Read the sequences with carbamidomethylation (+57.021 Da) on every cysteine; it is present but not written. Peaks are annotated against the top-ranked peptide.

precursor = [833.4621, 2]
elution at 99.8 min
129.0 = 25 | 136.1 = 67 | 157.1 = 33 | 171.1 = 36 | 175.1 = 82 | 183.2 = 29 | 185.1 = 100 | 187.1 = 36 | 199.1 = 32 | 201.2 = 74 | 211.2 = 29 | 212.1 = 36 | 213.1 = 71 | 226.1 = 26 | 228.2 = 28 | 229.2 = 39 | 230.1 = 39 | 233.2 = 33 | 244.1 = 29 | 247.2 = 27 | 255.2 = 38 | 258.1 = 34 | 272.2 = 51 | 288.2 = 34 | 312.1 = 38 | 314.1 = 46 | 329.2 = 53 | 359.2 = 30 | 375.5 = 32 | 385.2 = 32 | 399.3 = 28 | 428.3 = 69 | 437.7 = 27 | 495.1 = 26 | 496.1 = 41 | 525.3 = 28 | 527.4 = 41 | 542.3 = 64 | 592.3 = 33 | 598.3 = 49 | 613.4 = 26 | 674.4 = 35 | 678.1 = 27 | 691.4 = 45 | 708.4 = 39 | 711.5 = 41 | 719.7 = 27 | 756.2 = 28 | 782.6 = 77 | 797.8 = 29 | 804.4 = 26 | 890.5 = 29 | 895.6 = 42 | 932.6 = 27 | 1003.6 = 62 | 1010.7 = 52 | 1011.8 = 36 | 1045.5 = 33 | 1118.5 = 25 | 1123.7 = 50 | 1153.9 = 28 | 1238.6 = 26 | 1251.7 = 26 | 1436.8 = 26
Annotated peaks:
- y(1) +R, 175.1
- y(2) +P, 272.2
- y(3) +I, 385.2
- y(5) +AA, 527.4
- y(6) +A, 598.3
- y(7) +L, 711.5
- y(8) +A, 782.6
- y(9) +I, 895.6
- y(10) +D, 1010.7
- y(11) +L, 1123.7
- y(12) +D, 1238.6
- y(14) +PT, 1436.8
- b(2) +QT, 230.1
- b(4) +PT, 428.3
- y(1)-18, 157.1
- b(2)-18, 212.1
- b(2)-17, 213.1
- b(5)-18, 525.3
- y(10) M+1, 1011.8
Possible sequences: {"QTPTDLDIALAAAIPR": "firm, 99%"}
Mods: none; Elemental formula: C73H124N20O24; Calculated monoisotopic mass: 1664.9097 Da; Bonds covered: 12 of 15; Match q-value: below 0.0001; Source protein: Homotrimeric NAD(P)H:flavin mononucleotide oxidoreductase (MSMEG_3955, A0QZA6); Precursor neutral mass: 1664.910 Da; Order taken from the database: Q1-T2, P3-T4

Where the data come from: The sample was taken from Mycolicibacterium smegmatis. Sample conditions: material: whole cells; medium: Middlebrook 7H9; time: mid-exponential phase (OD600 0.8); genotype: wild type. The peptides come from proteins digested with trypsin. Data were collected on Orbitrap Fusion. The fragment scans are low resolution (about ±0.5 m/z).